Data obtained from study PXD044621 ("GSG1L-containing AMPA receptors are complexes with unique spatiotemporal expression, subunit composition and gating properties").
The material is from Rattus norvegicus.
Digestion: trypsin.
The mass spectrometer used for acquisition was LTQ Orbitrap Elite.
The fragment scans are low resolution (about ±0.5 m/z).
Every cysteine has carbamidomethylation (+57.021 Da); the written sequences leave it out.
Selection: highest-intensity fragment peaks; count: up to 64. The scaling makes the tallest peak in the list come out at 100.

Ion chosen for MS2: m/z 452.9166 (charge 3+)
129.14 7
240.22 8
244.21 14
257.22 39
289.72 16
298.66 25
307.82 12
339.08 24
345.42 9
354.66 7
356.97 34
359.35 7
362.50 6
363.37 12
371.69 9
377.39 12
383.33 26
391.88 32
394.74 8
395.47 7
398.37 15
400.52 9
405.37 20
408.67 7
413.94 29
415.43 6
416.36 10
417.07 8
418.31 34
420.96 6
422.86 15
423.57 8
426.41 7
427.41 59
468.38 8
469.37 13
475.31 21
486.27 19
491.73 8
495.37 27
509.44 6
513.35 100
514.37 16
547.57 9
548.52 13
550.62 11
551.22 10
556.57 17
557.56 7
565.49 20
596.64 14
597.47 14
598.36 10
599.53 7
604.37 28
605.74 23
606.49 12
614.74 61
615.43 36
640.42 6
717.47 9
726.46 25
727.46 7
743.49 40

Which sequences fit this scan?
KVEEEKTPATPK (confidence 99%)

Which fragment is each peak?
129.14 → y1-H2O
244.21 → y2
257.22 → y5(2+)
307.82 → y6(2+)
345.42 → y3
413.94 → b7-H2O(2+)
416.36 → y4
422.86 → b7(2+)
468.38 → b4-H2O
469.37 → b4-NH3
486.27 → b4
495.37 → y5-H2O
513.35 → y5
514.37 → y5 13C
548.52 → b10-H2O(2+)
565.49 → y10(2+)
614.74 → y11(2+)
743.49 → b6

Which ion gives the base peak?
At m/z 513.35 the ion is y5, which denotes the last 5 residues (PATPK), charge 1+.

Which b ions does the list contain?
b4, b6 and b7.

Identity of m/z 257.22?
mz=257.22; ion=y5(2+); description=the last 5 residues (PATPK), charge 2+

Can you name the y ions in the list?
y2, y3, y4, y5, y6, y10 and y11.